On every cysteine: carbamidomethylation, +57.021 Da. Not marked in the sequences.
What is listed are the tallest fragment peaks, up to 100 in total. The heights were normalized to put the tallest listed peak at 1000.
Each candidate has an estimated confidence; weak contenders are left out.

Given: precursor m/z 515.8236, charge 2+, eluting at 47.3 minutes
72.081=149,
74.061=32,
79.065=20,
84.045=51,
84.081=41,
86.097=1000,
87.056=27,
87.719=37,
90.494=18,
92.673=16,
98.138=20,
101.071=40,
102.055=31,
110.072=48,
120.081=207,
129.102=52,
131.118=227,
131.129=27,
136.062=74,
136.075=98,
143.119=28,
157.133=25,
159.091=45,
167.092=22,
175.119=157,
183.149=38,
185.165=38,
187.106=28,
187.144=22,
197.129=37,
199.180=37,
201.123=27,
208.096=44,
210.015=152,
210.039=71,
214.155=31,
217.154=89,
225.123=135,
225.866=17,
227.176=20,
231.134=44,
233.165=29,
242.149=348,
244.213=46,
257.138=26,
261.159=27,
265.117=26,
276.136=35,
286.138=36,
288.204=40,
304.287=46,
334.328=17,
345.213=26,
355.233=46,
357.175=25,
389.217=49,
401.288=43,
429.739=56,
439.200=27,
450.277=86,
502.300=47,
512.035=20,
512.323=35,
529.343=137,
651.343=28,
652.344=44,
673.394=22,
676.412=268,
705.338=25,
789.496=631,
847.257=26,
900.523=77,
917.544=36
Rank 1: LQLFQLLR, very high
Chemical formula: C49H83N13O11 | Theoretical neutral mass: 1029.6335 Da | Error: -0.8 ppm | Protein match: Nucleolar GTP-binding protein 2 (TGGT1_305750, S7UI53) | Location: 324-331 | Species: Toxoplasma gondii | Precursor neutral mass: 1029.633 Da | Order taken from the database: none
Explained peaks:
84.05  immonium Q-17
86.10  immonium L/I
101.07  immonium Q
120.08  immonium F
175.12  y1
199.18  int LL-28
214.16  a2
225.12  b2-17
227.18  int LL
233.17  int LF-28
242.15  b2
261.16  int LF
276.14  int FQ
288.20  y2
355.23  b3
389.22  int QLF
401.29  y3
502.30  b4
512.32  y4-17
529.34  y4
676.41  y5
789.50  y6
900.52  y7-17
917.54  y7

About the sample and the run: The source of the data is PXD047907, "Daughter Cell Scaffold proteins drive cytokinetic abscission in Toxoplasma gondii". The sample originates from Toxoplasma gondii GT1. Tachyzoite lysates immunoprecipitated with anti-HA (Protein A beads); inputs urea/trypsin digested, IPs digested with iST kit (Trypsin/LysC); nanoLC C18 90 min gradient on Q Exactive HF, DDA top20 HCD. The sample: material: tachyzoites. Proteins were cut into peptides with trypsin.